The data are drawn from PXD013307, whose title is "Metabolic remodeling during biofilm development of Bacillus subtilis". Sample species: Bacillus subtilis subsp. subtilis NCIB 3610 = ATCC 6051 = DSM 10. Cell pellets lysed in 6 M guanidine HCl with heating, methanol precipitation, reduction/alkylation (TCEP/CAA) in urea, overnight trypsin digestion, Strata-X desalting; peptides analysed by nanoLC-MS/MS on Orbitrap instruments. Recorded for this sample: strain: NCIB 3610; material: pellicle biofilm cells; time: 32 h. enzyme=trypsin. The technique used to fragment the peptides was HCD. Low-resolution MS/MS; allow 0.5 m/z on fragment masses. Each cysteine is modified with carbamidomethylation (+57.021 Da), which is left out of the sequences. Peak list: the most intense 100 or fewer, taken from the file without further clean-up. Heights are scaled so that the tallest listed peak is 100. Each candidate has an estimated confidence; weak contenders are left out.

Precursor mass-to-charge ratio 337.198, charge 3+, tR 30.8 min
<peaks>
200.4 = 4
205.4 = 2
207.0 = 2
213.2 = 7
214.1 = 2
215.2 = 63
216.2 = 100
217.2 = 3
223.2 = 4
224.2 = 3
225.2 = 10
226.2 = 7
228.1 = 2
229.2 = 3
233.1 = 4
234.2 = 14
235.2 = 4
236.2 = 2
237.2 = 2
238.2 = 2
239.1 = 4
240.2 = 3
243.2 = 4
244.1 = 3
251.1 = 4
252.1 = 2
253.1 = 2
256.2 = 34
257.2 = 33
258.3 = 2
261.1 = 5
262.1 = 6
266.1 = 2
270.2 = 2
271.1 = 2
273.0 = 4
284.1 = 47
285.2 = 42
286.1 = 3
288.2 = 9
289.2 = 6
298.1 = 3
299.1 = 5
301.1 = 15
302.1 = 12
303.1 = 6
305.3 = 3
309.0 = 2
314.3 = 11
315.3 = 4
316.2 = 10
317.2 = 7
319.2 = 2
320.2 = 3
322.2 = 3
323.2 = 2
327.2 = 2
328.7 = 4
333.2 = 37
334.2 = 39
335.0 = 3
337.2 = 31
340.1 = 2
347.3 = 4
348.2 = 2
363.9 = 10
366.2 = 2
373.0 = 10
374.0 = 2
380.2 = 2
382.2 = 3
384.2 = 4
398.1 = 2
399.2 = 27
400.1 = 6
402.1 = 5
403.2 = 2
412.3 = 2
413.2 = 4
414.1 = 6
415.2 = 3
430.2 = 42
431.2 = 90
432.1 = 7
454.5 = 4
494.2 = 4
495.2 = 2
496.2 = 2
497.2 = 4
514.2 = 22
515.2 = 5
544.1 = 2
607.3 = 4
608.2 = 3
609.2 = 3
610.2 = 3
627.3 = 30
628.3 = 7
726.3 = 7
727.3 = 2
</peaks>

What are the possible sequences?
GLIVLDHSR
How sure: strong
Other contenders: none found

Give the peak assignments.
256.2  a3
262.1  y2
284.1  b3
314.3  y5++
363.9  y6++
399.2  y3
400.1  y3 iso1
514.2  y4
515.2  y4 iso1
627.3  y5
628.3  y5 iso1
726.3  y6
727.3  y6 iso1

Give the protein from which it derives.
Putative triphosphatase YjbK (yjbK, O31609), residues 130 to 138.

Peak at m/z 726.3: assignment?
m/z 726.3 is due to y6, that is, the last 6 residues (VLDHSR), charge 1+.

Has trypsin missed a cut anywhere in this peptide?
There are none.

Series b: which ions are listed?
b3.